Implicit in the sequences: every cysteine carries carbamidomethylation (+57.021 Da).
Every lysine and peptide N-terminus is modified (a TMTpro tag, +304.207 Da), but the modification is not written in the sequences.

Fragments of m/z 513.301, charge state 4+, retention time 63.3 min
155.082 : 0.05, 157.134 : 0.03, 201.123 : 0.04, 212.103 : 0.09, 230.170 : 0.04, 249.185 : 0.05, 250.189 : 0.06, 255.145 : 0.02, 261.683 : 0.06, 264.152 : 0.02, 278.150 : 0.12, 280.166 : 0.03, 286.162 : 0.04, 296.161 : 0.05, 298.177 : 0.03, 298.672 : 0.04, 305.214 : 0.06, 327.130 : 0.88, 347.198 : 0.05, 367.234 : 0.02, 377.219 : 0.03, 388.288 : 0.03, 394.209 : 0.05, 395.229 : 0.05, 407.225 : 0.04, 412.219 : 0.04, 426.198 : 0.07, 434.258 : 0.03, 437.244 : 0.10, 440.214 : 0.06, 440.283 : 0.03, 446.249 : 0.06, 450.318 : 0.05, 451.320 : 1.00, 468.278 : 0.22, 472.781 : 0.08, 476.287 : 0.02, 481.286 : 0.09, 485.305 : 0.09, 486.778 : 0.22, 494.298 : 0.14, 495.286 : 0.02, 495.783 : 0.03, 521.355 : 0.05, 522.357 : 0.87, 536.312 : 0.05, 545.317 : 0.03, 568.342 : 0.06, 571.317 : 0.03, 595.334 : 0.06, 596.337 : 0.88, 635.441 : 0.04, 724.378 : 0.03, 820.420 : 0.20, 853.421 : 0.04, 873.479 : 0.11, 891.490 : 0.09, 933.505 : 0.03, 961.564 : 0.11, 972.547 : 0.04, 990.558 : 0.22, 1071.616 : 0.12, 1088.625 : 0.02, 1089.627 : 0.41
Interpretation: YQPPTVVPGGDLAK, 0.99
Mods: only the fixed ones
Elemental formula: C82[13C]14H154N18[15N]4O26
Calculated monoisotopic mass: 2049.1756 Da
Explained intensity: 76%
Cleavages seen: 8 of 13
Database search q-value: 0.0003
Precursor neutral mass: 2049.175 Da
Matched peaks:
y1 451.320
y2 522.357
y2++ 261.683
y3 635.441
y7 961.564
y7++ 481.286
b1 468.278
b2 596.337
b5 891.490
b6 990.558
b7 1089.627
b5-H2O 873.479
b6-H2O 972.547
b7-H2O 1071.616
a1 440.283
a2 568.342
internal PG 155.082
internal TV 201.123
internal PGG 212.103
internal PPT-H2O 278.150
internal PTV-H2O 280.166
internal PPT 296.161
internal PTV 298.177
internal PGGD 327.130
internal PPTV 395.229
internal PGGDL 440.214
internal PPTVV 494.298
cleaved tag 305.214

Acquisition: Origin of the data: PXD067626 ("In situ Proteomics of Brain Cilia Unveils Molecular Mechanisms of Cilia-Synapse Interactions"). Species of origin: Mus musculus. The digesting enzyme was trypsin. Fragmented by HCD.